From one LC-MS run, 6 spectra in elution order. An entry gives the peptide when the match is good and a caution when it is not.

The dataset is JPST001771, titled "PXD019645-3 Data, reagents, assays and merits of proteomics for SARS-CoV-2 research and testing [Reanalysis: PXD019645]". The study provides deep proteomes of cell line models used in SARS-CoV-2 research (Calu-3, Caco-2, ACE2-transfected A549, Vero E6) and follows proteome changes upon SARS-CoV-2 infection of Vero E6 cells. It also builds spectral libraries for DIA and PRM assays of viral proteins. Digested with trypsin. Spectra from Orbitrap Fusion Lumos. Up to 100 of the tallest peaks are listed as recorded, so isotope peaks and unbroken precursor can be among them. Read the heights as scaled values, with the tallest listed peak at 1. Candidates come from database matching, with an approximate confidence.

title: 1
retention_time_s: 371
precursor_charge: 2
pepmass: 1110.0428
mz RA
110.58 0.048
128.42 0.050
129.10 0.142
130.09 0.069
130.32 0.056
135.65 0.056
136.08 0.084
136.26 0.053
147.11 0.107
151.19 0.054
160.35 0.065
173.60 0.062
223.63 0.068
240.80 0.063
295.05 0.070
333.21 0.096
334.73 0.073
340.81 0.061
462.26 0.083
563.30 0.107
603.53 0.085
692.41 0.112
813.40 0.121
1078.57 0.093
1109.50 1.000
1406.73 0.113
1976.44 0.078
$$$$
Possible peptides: {"KLLEAHEEQNVDSYTESVK": "90%"}
Chemical formula: C95H151N25O36
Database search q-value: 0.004
Identified fragments: 129.10 y1-H2O, 130.09 y1-NH3, 136.08 immonium Y, 147.11 y1, 333.21 y3, 462.26 y4, 563.30 y5, 692.41 b6, 813.40 y7, 1078.57 b9

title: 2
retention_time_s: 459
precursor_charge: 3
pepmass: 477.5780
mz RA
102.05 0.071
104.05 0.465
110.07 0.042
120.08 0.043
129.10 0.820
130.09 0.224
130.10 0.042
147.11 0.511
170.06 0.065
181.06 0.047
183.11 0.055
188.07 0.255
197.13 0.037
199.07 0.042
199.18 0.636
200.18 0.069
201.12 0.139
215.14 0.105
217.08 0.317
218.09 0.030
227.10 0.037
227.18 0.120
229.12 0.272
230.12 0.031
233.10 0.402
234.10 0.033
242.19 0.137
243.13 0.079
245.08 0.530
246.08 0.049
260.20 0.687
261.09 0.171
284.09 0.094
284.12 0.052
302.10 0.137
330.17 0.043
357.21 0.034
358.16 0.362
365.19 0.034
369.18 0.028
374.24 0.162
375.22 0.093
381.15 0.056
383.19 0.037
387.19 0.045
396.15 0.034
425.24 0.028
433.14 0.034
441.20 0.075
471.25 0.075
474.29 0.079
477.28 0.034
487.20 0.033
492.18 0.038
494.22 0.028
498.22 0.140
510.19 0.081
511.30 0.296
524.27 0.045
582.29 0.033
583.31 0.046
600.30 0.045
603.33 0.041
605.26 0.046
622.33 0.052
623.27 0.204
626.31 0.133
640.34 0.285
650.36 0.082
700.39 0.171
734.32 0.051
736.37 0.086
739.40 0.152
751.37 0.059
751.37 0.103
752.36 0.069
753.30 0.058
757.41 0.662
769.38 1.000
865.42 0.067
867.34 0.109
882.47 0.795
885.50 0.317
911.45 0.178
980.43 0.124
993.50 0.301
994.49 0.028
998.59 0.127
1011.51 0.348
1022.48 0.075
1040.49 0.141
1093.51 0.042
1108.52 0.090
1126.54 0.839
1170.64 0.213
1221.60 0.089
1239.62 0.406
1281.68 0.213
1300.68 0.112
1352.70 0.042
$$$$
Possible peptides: {"MEGDLKGPEVDIK": "99%"}
Chemical formula: C61H103N15O22S
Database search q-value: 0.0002
Identified fragments: 102.05 immonium E, 104.05 immonium M, 129.10 y1-H2O, 130.09 y1-NH3, 130.10 y1-H2O 13C, 147.11 y1, 233.10 a2, 234.10 a2 13C, 242.19 y2-H2O, 260.20 y2, 261.09 b2, 284.09 internal-EGD-H2O, 284.12 internal-GPE, 302.10 internal-EGD, 357.21 y3-H2O, 375.22 y3, 383.19 internal-GPEV, 433.14 b4, 441.20 internal-PEVD, 474.29 y4, 603.33 y5, 700.39 y6, 739.40 y7-H2O, 757.41 y7, 885.50 y8, 998.59 y9, 1170.64 y11, 1281.68 y12-H2O

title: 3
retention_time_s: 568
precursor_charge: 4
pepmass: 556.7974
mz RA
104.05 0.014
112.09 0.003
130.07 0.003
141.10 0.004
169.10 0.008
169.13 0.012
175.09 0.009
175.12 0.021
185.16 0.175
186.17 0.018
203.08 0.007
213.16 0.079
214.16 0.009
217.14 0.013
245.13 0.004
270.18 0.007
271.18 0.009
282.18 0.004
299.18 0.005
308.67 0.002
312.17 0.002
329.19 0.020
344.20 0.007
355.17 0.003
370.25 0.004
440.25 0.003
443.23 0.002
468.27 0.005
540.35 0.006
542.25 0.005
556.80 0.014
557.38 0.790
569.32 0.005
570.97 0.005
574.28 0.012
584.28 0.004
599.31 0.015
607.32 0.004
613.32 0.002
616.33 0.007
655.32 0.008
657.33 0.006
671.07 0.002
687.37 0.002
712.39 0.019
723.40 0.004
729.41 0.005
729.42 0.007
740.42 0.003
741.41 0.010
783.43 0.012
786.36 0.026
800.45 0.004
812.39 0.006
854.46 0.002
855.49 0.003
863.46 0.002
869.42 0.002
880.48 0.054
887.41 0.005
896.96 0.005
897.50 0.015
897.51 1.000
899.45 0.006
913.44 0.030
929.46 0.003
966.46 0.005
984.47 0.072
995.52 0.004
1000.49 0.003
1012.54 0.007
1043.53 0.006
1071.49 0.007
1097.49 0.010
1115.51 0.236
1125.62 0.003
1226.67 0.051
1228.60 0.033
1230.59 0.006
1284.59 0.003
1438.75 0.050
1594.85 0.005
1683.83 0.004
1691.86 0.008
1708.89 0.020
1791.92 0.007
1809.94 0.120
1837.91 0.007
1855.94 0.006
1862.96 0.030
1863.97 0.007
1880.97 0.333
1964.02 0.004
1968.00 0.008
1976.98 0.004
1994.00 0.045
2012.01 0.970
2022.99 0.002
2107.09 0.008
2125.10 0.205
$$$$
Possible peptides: {"VLMATNRPDTLDPALMRPGR": "99%"}
Chemical formula: C94H162N30O28S2
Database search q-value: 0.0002
Identified fragments: 104.05 immonium M, 112.09 immonium R-NH3, 141.10 internal-PA-CO, 169.10 internal-PA, 175.09 internal-MA-CO, 175.12 y1, 185.16 a2, 186.17 a2 13C, 203.08 internal-MA, 213.16 b2, 214.16 b2 13C, 217.14 internal-LM-CO, 245.13 internal-LM, 282.18 internal-PAL, 308.67 y5(2+), 312.17 y3-NH3, 329.19 y3, 344.20 b3, 443.23 internal-ATNR, 468.27 y4-NH3, 542.25 internal-PDTLD, 556.80 parent(4+), 569.32 internal-PALMR, 599.31 y5-NH3, 616.33 y5, 712.39 y6-NH3, 729.42 y6, 783.43 y7-NH3, 800.45 y7, 880.48 y8-NH3, 896.96 y16-NH3(2+), 897.51 y8, 995.52 y9-NH3, 1012.54 y9, 1125.62 y10, 1226.67 y11, 1438.75 y13, 1594.85 y14, 1691.86 y15-NH3, 1708.89 y15, 1791.92 y16-H2O, 1809.94 y16, 1862.96 y17-H2O, 1863.97 y17-H2O 13C, 1880.97 y17, 1994.00 y18-H2O, 2012.01 y18, 2107.09 y19-H2O, 2125.10 y19

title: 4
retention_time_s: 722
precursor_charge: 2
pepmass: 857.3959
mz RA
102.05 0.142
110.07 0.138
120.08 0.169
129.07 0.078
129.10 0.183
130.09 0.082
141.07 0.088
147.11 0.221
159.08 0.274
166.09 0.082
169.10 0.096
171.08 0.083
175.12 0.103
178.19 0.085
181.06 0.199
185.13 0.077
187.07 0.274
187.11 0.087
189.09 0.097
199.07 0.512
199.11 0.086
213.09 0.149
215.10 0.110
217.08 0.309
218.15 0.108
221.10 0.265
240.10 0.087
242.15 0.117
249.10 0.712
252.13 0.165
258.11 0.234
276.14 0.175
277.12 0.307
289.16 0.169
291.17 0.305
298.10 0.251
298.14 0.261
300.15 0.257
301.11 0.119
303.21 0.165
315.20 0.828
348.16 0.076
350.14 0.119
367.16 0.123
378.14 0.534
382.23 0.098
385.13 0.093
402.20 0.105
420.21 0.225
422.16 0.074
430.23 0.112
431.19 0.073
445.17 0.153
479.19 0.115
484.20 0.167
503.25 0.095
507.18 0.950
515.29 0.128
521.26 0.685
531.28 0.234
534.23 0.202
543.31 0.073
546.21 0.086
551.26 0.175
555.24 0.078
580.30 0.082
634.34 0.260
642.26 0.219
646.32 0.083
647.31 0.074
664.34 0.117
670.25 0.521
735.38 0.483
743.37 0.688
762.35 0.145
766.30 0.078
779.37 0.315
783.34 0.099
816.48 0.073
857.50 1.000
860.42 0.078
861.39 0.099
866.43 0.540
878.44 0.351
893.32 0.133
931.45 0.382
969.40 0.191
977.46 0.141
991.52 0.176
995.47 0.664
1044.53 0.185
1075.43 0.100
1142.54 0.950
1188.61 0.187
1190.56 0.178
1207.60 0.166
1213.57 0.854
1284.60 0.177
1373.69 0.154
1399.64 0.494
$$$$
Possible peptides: {"(-17.03)-QHEEYIADMALDPAK": "99%"}
Chemical formula: C75H112N18O26S
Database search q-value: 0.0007
Identified fragments: 102.05 immonium E, 110.07 immonium H, 129.10 y1-H2O, 130.09 y1-NH3, 147.11 y1, 218.15 y2, 221.10 a2, 249.10 b2, 300.15 internal-IAD, 315.20 y3, 350.14 a3, 378.14 b3, 422.16 internal-EEY, 430.23 y4, 507.18 b4, 543.31 y5, 670.25 b5, 766.30 b6-NH3, 860.42 y8, 931.45 y9, 969.40 b8, 1044.53 y10, 1207.60 y11
Likely interfering peptide: ESVNAAFEMTLTEGSK, charge 2, m/z 857.40; its peaks: 217.08 b2, 291.17 y3, 420.21 y4, 521.26 y5, 634.34 y6, 735.38 y7, 866.43 y8, 995.47 y9, 1142.54 y10, 1213.57 y11

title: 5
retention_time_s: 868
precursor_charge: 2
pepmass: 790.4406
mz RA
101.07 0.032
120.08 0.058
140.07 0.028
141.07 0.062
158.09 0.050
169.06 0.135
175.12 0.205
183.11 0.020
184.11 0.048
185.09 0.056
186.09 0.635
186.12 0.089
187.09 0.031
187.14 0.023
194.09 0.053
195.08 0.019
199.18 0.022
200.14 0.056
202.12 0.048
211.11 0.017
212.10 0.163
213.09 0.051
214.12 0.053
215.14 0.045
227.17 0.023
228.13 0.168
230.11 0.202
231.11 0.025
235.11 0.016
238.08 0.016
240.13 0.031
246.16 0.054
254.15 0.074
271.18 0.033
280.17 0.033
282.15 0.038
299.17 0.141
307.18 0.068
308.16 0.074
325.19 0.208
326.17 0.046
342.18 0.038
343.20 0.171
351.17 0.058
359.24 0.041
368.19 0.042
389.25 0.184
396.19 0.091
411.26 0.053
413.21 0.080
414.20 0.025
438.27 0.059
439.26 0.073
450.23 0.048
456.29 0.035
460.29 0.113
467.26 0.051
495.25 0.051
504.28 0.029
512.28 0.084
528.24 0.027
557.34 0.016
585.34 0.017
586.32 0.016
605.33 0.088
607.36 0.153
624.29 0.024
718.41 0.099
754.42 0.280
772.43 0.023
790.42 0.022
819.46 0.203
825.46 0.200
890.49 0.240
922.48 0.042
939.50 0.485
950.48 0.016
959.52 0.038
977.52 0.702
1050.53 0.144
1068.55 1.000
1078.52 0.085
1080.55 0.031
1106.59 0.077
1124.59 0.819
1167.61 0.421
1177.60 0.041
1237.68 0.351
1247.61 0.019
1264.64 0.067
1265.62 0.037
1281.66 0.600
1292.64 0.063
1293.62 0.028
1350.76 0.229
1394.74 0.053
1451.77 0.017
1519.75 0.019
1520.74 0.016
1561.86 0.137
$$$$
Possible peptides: {"QTLLFSATLTDTLR": "99%"}
Chemical formula: C70H118N18O23
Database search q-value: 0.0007
Identified fragments: 101.07 a1, 120.08 immonium F, 158.09 y1-NH3, 175.12 y1, 202.12 a2, 212.10 b2-H2O, 213.09 b2-NH3, 230.11 b2, 231.11 b2 13C, 271.18 y2-NH3, 325.19 b3-H2O, 326.17 b3-NH3, 343.20 b3, 389.25 y3, 438.27 b4-H2O, 439.26 b4-NH3, 504.28 y4, 585.34 b5-H2O, 586.32 b5-NH3, 605.33 y5, 718.41 y6, 819.46 y7, 890.49 y8, 959.52 y9-H2O, 977.52 y9, 1106.59 y10-H2O, 1124.59 y10, 1237.68 y11, 1350.76 y12

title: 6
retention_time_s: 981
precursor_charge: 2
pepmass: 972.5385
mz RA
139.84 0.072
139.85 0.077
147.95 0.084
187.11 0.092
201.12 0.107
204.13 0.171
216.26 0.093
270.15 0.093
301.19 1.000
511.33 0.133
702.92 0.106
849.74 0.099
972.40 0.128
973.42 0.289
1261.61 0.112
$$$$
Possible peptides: {"VSVTLETFQDLSLPIPGK": "60%"}
Identified fragments: 187.11 b2, 201.12 internal-VT, 204.13 y2, 301.19 y3, 511.33 y5